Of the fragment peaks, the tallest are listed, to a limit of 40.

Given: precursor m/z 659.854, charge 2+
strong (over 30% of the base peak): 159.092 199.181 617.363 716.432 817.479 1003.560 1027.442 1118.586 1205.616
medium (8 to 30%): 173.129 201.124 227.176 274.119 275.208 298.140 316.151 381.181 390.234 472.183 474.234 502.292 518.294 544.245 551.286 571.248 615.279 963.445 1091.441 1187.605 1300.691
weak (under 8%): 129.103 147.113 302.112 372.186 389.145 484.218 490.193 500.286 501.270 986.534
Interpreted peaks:
- 129.10: y1-H2O
- 147.11: y1
- 159.09: immonium W
- 173.13: a2
- 201.12: b2
- 274.12: int. DW-CO
- 275.21: y2
- 298.14: b3-H2O
- 302.11: int. DW
- 316.15: b3
- 372.19: int. QDK
- 389.15: int. SDW
- 390.23: y3
- 484.22: b4-H2O
- 490.19: int. SDWT
- 500.29: y4-H2O
- 501.27: y4-NH3
- 518.29: y4
- 551.29: y9-NH3++
- 617.36: y5
- 716.43: y6
- 817.48: y7
- 986.53: y8-NH3
- 1003.56: y8
- 1118.59: y9
- 1187.61: y10-H2O
- 1205.62: y10
Sequence: ISDWTVVQDKK [confident, 99%]
Modifications: none
Calculated mass: 1317.6929 Da
Cleavages seen: 10 of 10
Order not shown by the fragments: none

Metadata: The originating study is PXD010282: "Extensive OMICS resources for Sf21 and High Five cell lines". Species listed for the study: Spodoptera frugiperda and Trichoplusia ni. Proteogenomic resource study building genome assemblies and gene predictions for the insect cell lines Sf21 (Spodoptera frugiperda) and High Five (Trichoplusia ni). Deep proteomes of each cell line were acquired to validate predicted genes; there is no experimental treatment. Sample conditions: strain: High Five; material: cells; extract: tryptic peptides, high pH reversed-phase prefractionated; method: MaxQuant Andromeda peak list, HCD FTMS. The digest was prepared with trypsin. The software merged each recognised isotope cluster into one peak at charge 1.